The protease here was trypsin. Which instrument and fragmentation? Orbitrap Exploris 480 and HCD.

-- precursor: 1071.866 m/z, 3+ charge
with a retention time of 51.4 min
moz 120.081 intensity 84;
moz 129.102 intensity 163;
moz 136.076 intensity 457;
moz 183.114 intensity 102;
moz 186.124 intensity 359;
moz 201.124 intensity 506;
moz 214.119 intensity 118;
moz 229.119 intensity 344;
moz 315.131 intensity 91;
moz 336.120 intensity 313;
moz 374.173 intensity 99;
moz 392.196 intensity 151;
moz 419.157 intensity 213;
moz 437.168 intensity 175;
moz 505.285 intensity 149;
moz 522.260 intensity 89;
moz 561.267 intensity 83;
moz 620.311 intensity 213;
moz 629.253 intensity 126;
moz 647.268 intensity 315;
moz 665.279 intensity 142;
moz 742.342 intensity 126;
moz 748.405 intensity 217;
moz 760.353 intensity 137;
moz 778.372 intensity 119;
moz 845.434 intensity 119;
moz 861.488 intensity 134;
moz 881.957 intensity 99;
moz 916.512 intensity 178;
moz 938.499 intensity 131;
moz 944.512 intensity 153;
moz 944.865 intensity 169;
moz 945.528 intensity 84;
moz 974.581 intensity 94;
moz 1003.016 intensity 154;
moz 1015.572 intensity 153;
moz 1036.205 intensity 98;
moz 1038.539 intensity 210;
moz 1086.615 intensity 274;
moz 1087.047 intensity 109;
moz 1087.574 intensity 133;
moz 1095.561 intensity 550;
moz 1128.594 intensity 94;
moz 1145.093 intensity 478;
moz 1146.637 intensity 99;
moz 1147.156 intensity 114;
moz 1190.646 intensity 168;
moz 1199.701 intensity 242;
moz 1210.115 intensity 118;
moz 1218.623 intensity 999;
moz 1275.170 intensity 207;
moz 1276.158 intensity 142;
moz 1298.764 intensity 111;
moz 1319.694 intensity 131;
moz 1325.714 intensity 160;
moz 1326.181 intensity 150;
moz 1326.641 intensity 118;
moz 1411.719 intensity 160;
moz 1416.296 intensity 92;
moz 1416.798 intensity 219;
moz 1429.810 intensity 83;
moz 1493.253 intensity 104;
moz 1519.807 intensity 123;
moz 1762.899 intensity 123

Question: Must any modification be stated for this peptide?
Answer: None to report.

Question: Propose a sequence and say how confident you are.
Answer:
1. EVYGDTIFVNAEINESLESELLKDLNMK - secure

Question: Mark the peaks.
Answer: 120.08 [Imm-F], 129.10 [y1-H2O], 136.08 [Imm-Y], 186.12 [int(VN-CO)], 201.12 [a2], 214.12 [int(VN)], 229.12 [b2], 315.13 [int(NAE)], 336.12 [int(YGD)], 374.17 [b3-H2O], 392.20 [y3], 437.17 [int(YGDT)], 505.29 [y4], 620.31 [y5], 647.27 [b6-H2O], 665.28 [b6], 748.41 [y6], 760.35 [b7-H2O], 778.37 [b7], 861.49 [y7], 881.96 [y15²⁺], 938.50 [y16²⁺], 974.58 [y8], 1003.02 [y17²⁺], 1038.54 [y18²⁺], 1087.05 [y19-NH3²⁺], 1095.56 [y19²⁺], 1145.09 [y20²⁺], 1190.65 [y10], 1210.12 [y21-NH3²⁺], 1218.62 [y21²⁺], 1275.17 [y22²⁺], 1319.69 [y11], 1325.71 [y23²⁺], 1411.72 [b25²⁺], 1493.25 [y26²⁺], 1519.81 [y13], 1762.90 [y15]

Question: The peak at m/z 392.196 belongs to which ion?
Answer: Identity of m/z 392.196: y3 - the last 3 residues (NMK), charge 1+.

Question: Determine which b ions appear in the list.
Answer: b2, b6, b7 and b25.

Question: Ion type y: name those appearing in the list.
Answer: y3, y4, y5, y6, y7, y8, y10, y11, y13, y15, y16, y17, y18, y19, y20, y21, y22, y23 and y26.